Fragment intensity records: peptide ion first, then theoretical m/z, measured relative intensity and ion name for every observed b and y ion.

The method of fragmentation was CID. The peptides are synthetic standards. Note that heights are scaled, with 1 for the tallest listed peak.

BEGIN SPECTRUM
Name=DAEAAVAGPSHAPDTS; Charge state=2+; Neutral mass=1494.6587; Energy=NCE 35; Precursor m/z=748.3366
M/Z;relative abundance;annotation
316.114;0.02;b3
387.151;0.06;b4
419.177;0.11;y4
434.693;0.01;y9^2
458.188;0.14;b5
490.214;0.06;y5
519.746;0.02;y11^2
539.252;0.07;b12^2
555.265;0.01;y12^2
557.257;0.27;b6
587.778;0.03;b13^2
590.783;0.05;y13^2
627.273;0.08;y6
628.294;0.58;b7
645.291;0.08;b14^2
655.305;0.05;y14^2
685.315;0.32;b8
690.823;0.16;y15^2
695.815;1.00;b15^2
714.305;0.03;y7
811.358;0.38;y8
868.380;0.88;y9
869.400;0.28;b10
939.417;0.54;y10
1006.459;0.06;b11
1038.485;0.15;y11
1077.496;0.26;b12
1109.522;0.07;y12
1180.559;0.02;y13
1289.576;0.04;b14
END SPECTRUM

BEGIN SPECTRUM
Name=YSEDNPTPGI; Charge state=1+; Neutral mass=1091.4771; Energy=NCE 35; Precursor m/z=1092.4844
M/Z;relative abundance;annotation
387.224;0.02;y4
484.277;0.30;y5
495.172;0.01;b4
598.320;0.10;y6
609.215;0.15;b5
706.268;0.04;b6
713.346;0.03;y7
807.316;1.00;b7
842.389;0.01;y8
904.368;0.04;b8
929.421;0.01;y9
961.390;0.24;b9
END SPECTRUM

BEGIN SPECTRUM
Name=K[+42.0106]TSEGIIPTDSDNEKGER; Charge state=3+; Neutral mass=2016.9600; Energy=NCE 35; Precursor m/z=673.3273
M/Z;relative abundance;annotation
244.621;0.07;b4^2
272.160;0.14;b2
273.132;0.03;b5^2
304.162;0.01;y2
329.674;0.05;b6^2
359.193;0.09;b3
361.183;0.04;y3
366.685;0.10;y6^2
386.216;0.04;b7^2
424.199;0.04;y7^2
434.742;0.03;b8^2
467.715;0.17;y8^2
485.266;0.27;b9^2
488.235;0.10;b4
489.278;0.06;y4
525.228;0.09;y9^2
542.780;0.20;b10^2
545.257;0.25;b5
575.752;0.12;y10^2
586.296;0.11;b11^2
618.321;0.07;y5
624.279;1.00;y11^2
658.341;0.19;b6
680.821;0.10;y12^2
700.831;0.03;b13^2
732.363;0.12;y6
737.363;0.11;y13^2
765.873;0.39;y14^2
771.425;0.12;b7
829.399;0.05;b15^2
830.395;0.16;y15^2
847.390;0.07;y7
857.910;0.06;b16^2
868.477;0.03;b8
873.911;0.69;y16^2
922.431;0.04;b17^2
924.435;0.18;y17^2
934.422;0.09;y8
969.525;0.03;b9
1049.449;0.02;y9
1084.552;0.07;b10
1150.497;0.03;y10
1171.584;0.04;b11
1247.550;0.18;y11
END SPECTRUM

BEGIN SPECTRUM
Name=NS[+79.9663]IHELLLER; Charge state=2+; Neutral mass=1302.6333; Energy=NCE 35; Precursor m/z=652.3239
M/Z;relative abundance;annotation
282.049;0.02;b2
304.162;0.14;y2
322.211;0.02;y5^2
395.133;0.02;b3
417.246;0.34;y3
444.205;0.02;b7^2
455.261;0.40;y7^2
500.747;0.02;b8^2
511.803;0.50;y8^2
530.330;0.32;y4
532.192;0.12;b4
565.268;0.08;b9^2
595.302;0.95;y9^2
643.414;1.00;y5
661.234;0.04;b5
772.456;0.35;y6
774.318;0.10;b6
887.402;0.12;b7
909.515;0.72;y7
1000.486;0.06;b8
1022.599;0.05;y8
1129.529;0.11;b9
END SPECTRUM

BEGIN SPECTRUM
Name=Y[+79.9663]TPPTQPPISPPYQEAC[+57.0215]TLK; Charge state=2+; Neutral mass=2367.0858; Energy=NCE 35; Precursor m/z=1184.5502
M/Z;relative abundance;annotation
442.137;0.01;b3
768.296;0.19;b6
800.906;0.07;y14^2
865.349;0.01;b7
1012.477;1.00;y8
1075.486;0.07;b9
1109.530;0.01;y9
1162.518;0.07;b10
1206.582;0.20;y10
1293.614;0.15;y11
1503.751;0.02;y13
1600.804;0.50;y14
END SPECTRUM

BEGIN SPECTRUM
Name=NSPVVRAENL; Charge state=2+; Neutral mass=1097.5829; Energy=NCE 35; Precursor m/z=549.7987
M/Z;relative abundance;annotation
202.082;0.06;b2
246.145;0.03;y2
398.203;0.02;b4
427.230;0.02;b8^2
446.225;0.02;y4
449.261;1.00;y8^2
484.251;0.19;b9^2
492.777;0.04;y9^2
497.272;0.05;b5
602.326;0.06;y5
653.373;0.03;b6
701.394;0.06;y6
724.410;0.02;b7
800.462;0.02;y7
853.453;0.08;b8
897.515;0.32;y8
END SPECTRUM

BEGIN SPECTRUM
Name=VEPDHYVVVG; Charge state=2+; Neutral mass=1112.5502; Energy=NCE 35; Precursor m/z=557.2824
M/Z;relative abundance;annotation
175.108;0.06;y2
229.118;0.10;b2
274.176;0.03;y3
337.187;0.01;y6^2
371.164;0.02;b6^2
373.245;0.02;y4
394.701;0.01;y7^2
420.698;0.03;b7^2
441.198;0.03;b4
443.227;0.22;y8^2
470.232;0.54;b8^2
507.748;0.08;y9^2
519.766;1.00;b9^2
536.308;0.03;y5
578.257;0.02;b5
673.367;0.03;y6
741.320;0.11;b6
840.389;0.15;b7
885.446;0.33;y8
939.457;0.74;b8
END SPECTRUM